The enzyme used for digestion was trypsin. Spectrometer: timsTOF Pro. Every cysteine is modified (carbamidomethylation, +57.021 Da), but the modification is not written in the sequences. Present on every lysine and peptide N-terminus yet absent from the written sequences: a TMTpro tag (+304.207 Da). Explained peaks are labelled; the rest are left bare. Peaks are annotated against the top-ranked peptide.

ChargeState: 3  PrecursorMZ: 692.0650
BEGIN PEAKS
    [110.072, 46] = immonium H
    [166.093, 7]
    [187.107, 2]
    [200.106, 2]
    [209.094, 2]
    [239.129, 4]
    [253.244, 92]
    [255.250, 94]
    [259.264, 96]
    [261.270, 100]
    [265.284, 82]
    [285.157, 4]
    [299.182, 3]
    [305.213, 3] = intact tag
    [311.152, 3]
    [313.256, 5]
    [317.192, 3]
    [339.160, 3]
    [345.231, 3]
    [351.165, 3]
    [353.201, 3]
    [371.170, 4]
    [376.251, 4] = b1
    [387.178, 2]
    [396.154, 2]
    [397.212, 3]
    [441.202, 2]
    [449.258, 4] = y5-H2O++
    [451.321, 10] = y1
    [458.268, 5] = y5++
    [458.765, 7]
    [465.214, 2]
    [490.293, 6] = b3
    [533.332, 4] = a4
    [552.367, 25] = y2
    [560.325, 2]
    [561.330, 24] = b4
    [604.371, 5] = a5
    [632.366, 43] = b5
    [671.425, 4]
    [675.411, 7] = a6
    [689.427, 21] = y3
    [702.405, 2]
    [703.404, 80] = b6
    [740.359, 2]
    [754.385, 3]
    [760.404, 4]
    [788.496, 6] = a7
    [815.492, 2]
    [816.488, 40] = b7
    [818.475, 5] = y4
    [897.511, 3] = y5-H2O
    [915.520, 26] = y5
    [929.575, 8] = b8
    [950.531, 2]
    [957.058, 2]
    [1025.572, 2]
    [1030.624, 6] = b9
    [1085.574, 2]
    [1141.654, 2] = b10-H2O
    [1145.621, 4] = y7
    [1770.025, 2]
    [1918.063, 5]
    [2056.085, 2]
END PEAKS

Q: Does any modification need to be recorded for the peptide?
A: Negative.

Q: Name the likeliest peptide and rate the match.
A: AGGAAAIITEPEHTK
Conf.: confident
Lower-ranked matches: none

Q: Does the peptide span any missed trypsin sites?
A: None.

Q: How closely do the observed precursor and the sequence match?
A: The calculated m/z is 692.0645, so the error is +0.8 ppm.

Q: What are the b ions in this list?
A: b1, b3, b4, b5, b6, b7, b8 and b9.